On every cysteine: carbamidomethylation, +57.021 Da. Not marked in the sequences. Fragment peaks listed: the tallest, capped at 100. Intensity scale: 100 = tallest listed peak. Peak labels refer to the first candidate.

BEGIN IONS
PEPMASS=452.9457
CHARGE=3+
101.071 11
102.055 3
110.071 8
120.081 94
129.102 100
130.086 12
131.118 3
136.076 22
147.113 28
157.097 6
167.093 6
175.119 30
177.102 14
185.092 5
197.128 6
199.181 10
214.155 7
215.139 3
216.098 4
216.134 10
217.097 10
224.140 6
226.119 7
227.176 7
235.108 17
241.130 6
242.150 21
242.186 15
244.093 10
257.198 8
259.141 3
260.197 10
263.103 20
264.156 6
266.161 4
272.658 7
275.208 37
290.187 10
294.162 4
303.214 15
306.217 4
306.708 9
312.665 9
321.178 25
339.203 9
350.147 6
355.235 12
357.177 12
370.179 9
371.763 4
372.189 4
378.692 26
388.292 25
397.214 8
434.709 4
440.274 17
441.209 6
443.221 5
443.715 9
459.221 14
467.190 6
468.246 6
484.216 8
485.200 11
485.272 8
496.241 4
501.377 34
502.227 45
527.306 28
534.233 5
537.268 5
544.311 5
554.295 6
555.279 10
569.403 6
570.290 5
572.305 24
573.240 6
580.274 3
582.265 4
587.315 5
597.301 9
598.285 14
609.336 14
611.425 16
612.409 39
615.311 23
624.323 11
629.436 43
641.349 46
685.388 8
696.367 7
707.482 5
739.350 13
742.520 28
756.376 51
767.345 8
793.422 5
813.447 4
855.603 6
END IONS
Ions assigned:
101.071	Q immonium
102.055	a1
129.102	y1-H2O
130.086	y1-NH3
147.113	y1
257.198	y2-H2O
275.208	y2
306.708	y5-NH3++
355.235	IIQ internal
371.763	y6++
388.292	y3
485.272	b8++
501.377	y4
612.409	y5-NH3
629.436	y5
742.520	y6
855.603	y7
Best hit: (ac)-SKN(deam)EIIQIIKK
Certainty: 85%
Alternative assignments: (ac)-SKNEIIQIIKK selected as M+1, 5%
The extra dalton could be deamidation or an isotope peak.
PTMs: acetylation on the N-terminus and deamidation on N3
Chemical formula: C61H109N15O19
Matched intensity: 29%
Backbone bonds with an ion: 7 of 10
Precursor neutral mass: 1355.815 Da

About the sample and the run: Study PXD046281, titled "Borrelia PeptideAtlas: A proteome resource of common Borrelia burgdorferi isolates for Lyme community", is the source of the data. Source organism: Borreliella burgdorferi. Recorded for this sample: run type: fraction series; strain: B31-5A4; extract: total proteome, high pH reversed-phase fractionation; fraction: fraction 4.